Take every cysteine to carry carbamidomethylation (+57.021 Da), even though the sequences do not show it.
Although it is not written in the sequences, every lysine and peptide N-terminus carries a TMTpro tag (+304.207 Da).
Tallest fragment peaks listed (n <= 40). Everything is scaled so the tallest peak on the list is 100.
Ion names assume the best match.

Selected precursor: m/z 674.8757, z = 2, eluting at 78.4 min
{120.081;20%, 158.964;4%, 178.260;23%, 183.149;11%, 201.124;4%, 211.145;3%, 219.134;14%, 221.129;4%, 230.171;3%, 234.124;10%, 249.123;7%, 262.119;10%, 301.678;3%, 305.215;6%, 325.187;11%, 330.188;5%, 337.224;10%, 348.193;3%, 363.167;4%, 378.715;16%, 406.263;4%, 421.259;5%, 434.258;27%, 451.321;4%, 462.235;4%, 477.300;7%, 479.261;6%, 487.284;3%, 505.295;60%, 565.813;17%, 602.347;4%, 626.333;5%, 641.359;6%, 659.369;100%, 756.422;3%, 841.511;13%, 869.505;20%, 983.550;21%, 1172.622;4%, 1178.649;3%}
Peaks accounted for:
120.081,immonium F
183.149,internal-PI-CO
201.124,y2-H2O
211.145,internal-PI
219.134,y2
221.129,internal-FT-CO
234.124,internal-NF-CO
249.123,internal-FT
262.119,internal-NF
305.215,tag ion
325.187,internal-PIN
348.193,y3-H2O
363.167,internal-NFT
406.263,a1
434.258,b1
462.235,y4-H2O
477.300,a2
479.261,internal-PGPIN
487.284,b2-H2O
505.295,b2
602.347,b3
626.333,internal-PGPINF
641.359,b4-H2O
659.369,b4
756.422,b5
841.511,a6
869.505,b6
983.550,b7
Possible identities:
#1 EAPGPINFTV | 99%
Elemental formula: C56[13C]7H98N12[15N]2O18
Precursor error: +0.7 ppm
Explained intensity: 80%
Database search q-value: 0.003
Measured neutral mass: 1347.737 Da
Specificity: one end was not made by the enzyme
Order not fixed by the main ion series: T9-V10

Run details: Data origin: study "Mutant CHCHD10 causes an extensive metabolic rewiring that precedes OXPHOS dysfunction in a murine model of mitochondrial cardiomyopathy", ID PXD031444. The sample was taken from Mus musculus. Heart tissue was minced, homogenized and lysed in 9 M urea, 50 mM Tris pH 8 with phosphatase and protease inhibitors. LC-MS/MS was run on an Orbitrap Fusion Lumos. Sample details: material: heart. Peptides were generated by digestion with trypsin. The measurements used Orbitrap Fusion Lumos as the mass spectrometer and HCD for fragmentation.